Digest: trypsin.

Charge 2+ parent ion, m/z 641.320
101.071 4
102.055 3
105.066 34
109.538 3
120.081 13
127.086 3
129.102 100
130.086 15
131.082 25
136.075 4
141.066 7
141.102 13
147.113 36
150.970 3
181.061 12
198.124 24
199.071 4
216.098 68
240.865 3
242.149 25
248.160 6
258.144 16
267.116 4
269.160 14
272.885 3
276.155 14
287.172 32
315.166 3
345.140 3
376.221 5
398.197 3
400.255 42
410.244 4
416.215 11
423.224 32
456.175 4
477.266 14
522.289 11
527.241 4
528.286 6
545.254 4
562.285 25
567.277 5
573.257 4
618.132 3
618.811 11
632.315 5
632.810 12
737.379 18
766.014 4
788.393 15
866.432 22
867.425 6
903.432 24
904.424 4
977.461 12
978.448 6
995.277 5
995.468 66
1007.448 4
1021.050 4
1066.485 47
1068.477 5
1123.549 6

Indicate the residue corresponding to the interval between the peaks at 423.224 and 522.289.
The gap is 99.065, which matches valine (V), residue mass 99.068.

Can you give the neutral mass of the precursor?
The value is 1280.625 Da, the product of (m/z − 1.00728) and 2.

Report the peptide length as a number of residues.
Length: 10 residues.

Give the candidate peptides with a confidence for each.
[Carbamidomethyl]-TKEESQVFEK, probability 0.85

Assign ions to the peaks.
101.071 imm(Q)
102.055 imm(E)
120.081 imm(F)
129.102 y1-H2O
130.086 y1-NH3
131.082 a1
147.113 y1
216.098 SQ internal
258.144 y2-H2O
269.160 b2-H2O
276.155 y2
287.172 b2
315.166 SQV internal
345.140 ESQ internal
416.215 b3
423.224 y3
522.289 y4
527.241 b4-H2O
545.254 b4
562.285 y9^2
632.315 precursor-H2O^2
632.810 precursor-NH3^2
737.379 y6
866.432 y7
977.461 y8-H2O
978.448 y8-NH3
995.468 y8
1123.549 y9

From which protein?
Phosphoenolpyruvate synthase (AM496_05010, A0ABD4B5Q5, Helicobacter pylori), residues 346 to 355 (shared; other genes: 5).

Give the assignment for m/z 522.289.
The peak at m/z 522.289 is the ion y4, which here means the last 4 residues (VFEK), charge 1+.